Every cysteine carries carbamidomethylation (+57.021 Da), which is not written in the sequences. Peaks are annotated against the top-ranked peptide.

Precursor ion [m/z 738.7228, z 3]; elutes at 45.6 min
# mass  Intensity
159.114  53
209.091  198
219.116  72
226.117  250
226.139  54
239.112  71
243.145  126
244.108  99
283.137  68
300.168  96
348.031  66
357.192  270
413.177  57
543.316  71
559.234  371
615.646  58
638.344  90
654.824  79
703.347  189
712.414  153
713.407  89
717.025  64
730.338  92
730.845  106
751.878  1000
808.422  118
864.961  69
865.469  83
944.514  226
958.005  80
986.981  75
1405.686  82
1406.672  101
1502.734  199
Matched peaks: 226.117 = b2-NH3, 243.145 = b2, 244.108 = internal-GW, 283.137 = b3-NH3, 300.168 = b3, 357.192 = internal-GWL, 559.234 = y5, 654.824 = y11++, 703.347 = y12++, 712.414 = b6, 751.878 = y13++, 808.422 = y14++, 864.961 = y15++, 865.469 = y15++ isotope, 958.005 = y16++, 1405.686 = y12, 1502.734 = y13
Proposed peptide: NKGWLIPPPLHHHKPQEGE (probable, 90%)
Mass error: -1.3 ppm; Cleavages seen: 8 of 18; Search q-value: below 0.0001; Source protein: DUF3231 family protein (BATR1942_00400, A0ABN3Z5Q1); Organism: Bacillus atrophaeus; Measured neutral mass: 2213.147 Da

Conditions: The sample is from Bacillus atrophaeus ATCC 9372. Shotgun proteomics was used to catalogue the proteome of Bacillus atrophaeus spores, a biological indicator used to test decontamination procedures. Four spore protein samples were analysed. Sample details: strain: ATCC 9372; material: spores; extract: SDS-PAGE single band, trypsin digest. Enzymatic digestion was performed using trypsin. The instrument in this experiment was Q Exactive HF.